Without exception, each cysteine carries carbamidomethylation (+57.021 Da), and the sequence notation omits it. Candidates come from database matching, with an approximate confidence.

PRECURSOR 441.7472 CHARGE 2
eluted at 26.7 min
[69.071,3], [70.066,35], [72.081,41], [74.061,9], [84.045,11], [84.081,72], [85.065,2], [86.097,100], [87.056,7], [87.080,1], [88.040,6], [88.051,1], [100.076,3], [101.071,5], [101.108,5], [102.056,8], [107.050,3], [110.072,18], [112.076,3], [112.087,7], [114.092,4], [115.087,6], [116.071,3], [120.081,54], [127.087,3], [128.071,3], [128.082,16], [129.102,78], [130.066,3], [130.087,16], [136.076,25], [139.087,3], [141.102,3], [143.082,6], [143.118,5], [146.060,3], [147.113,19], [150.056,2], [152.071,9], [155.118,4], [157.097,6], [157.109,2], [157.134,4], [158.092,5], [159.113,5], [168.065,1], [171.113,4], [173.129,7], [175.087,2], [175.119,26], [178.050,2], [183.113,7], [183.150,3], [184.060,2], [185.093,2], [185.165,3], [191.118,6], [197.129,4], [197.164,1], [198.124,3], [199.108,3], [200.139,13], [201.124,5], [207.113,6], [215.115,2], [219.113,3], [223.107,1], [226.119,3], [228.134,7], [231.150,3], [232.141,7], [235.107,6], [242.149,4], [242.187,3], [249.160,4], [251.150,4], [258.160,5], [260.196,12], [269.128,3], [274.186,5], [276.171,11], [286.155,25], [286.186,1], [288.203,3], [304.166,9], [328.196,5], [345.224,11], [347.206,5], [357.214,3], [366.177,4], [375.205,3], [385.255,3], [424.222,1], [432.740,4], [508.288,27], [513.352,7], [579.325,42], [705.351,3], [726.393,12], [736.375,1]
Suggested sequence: (fo)-KFAYLGR
Probability: 45%
Not ruled out: K(fo)FAYLGR, 35%
Too few site-determining ions to place the modification firmly.
Fragment ions, assuming the first: 84.081 imm(K-NH3), 86.097 imm(L/I), 101.108 imm(K), 112.087 imm(R-NH3), 120.081 imm(F), 129.102 a1, 136.076 imm(Y), 143.118 internal-LG-CO, 157.097 b1, 157.109 y1-H2O, 158.092 y1-NH3, 171.113 internal-LG, 175.119 y1, 191.118 internal-FA-CO, 207.113 internal-AY-CO, 215.115 y2-NH3, 219.113 internal-FA, 232.141 y2, 235.107 internal-AY, 276.171 a2, 286.155 b2-H2O, 304.166 b2, 328.196 y3-NH3, 345.224 y3, 347.206 a3, 375.205 b3, 432.740 precursor-H2O^2, 508.288 y4, 579.325 y5, 726.393 y6

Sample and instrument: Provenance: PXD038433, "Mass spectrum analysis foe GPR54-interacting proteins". The material is from Mus musculus. Experimental condition: strain: RAW264.7; material: macrophage cell line whole-cell lysate; time: 20 minutes; extract: anti-Gpr54 immunoprecipitation, on-bead tryptic digest. The proteins underwent trypsin digestion. The measurements used Q Exactive as the mass spectrometer and HCD for fragmentation.